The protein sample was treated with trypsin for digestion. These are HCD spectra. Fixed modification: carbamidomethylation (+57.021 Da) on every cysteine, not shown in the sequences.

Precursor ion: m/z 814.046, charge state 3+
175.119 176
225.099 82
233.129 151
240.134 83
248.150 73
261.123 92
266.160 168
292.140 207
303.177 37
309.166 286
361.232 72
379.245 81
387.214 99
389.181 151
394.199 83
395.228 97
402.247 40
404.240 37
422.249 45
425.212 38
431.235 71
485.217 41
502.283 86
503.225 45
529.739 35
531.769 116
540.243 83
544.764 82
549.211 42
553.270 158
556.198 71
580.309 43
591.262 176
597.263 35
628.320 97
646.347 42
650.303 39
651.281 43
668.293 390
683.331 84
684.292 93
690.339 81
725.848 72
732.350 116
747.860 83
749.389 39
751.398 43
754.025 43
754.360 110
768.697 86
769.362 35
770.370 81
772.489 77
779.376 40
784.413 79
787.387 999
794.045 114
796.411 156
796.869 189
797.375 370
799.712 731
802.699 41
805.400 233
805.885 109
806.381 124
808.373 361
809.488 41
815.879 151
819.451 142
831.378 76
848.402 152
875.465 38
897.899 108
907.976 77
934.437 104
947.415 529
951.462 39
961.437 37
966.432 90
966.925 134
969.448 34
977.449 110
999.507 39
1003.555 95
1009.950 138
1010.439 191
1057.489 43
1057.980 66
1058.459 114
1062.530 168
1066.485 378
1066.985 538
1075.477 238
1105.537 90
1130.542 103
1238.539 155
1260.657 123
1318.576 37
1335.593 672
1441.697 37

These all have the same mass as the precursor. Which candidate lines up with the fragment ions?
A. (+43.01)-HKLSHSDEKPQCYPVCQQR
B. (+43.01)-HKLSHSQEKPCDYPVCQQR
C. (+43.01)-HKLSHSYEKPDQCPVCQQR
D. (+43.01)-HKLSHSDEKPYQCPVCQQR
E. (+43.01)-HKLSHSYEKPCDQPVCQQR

D

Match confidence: near certain
Annotated peaks: 175.119 = y1 | 225.099 = SH internal | 233.129 = PY-CO internal | 261.123 = PY internal | 292.140 = b2-NH3 | 303.177 = y2 | 309.166 = b2 | 389.181 = PYQ internal | 394.199 = y6 2+ | 404.240 = b3-H2O | 422.249 = b3 | 425.212 = LSHS internal | 431.235 = y3 | 485.217 = QCPV internal | 529.739 = y8-NH3 2+ | 544.764 = b9-NH3 2+ | 549.211 = PYQC internal | 553.270 = b9 2+ | 591.262 = y4 | 628.320 = b5-H2O | 646.347 = b5 | 668.293 = y10 2+ | 683.331 = b11 2+ | 690.339 = y5 | 732.350 = y11 2+ | 754.025 = y18 3+ | 754.360 = y18 3+ isotope | 770.370 = y6-NH3 | 787.387 = y6 | 796.869 = y12 2+ | 808.373 = prec-NH3 3+ | 831.378 = b7-NH3 | 848.402 = b7 | 897.899 = y14 2+ | 947.415 = y7 | 966.432 = y15 2+ | 966.925 = y15 2+ isotope | 977.449 = b8 | 1009.950 = y16 2+ | 1057.489 = y17-H2O 2+ | 1057.980 = y17-NH3 2+ | 1058.459 = y8-NH3 | 1066.485 = y17 2+ | 1066.985 = y17 2+ isotope | 1075.477 = y8 | 1105.537 = b9 | 1130.542 = y18 2+ | 1238.539 = y9 | 1318.576 = y10-NH3 | 1335.593 = y10